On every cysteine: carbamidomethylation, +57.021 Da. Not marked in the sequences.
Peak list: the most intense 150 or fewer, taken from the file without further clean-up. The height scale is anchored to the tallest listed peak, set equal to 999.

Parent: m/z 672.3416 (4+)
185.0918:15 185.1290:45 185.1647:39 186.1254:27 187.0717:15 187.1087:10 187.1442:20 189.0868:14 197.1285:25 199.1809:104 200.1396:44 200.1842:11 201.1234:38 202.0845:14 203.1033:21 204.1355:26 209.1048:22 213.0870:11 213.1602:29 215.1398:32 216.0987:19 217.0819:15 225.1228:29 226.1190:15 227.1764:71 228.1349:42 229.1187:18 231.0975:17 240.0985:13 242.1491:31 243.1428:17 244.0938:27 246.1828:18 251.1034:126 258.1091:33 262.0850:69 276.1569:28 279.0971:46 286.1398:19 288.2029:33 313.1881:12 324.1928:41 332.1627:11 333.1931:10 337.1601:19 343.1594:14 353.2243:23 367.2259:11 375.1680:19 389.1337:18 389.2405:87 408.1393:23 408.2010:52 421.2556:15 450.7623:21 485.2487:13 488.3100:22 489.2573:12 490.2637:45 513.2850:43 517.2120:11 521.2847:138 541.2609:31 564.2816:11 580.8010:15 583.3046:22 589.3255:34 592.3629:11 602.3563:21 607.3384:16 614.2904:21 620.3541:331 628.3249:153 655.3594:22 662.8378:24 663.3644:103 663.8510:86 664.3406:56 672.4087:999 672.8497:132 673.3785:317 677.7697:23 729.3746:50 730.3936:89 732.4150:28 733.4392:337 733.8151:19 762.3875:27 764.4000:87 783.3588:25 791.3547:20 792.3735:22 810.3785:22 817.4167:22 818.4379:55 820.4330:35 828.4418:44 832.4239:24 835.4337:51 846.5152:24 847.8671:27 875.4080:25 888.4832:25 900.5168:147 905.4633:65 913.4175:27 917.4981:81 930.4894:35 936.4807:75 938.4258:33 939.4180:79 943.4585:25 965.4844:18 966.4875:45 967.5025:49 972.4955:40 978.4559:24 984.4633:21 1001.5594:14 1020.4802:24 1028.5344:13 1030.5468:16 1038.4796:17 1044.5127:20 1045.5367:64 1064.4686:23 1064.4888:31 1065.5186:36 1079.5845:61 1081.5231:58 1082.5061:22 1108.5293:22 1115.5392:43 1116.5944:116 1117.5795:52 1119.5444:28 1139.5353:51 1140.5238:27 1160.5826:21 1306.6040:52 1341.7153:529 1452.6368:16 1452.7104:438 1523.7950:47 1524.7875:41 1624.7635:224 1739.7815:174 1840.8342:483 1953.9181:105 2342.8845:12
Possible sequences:
* AQHALVIITDGDPTDRDNEHVLEK, 90%
Molecular formula: C114H184N34O41; Monoisotopic mass: 2685.3358 Da; Precursor mass error: +0.5 ppm; Matched intensity: 28%; Cleavages seen: 13 of 23; Residues the ladder does not order: A1-H3, G11-D12, P13-E19, E23-K24
Peak identities: y16 1840.8342 | y12 1452.7104 | b7 733.4392 | b6 620.3541 | y14 1624.7635 | y15 1739.7815 | b5 521.2847 | y17 1953.9181 | y3 389.2405 | b4 408.2010 | y2 276.1569 | b8 846.5152 | y4 488.3100 | b3 337.1601 | internal TDGD 389.1337 | internal HALV 421.2556 | y5++ 313.1881 | a6 592.3629 | b7++ 367.2259

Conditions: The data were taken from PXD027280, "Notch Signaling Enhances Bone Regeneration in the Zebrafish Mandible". Sample from Danio rerio. Sample details: material: regenerating mandible tissue. Digestion protease: trypsin. Mass spectrometer: Q Exactive HF. Charge deconvolution was applied to those fragments whose charge was readable.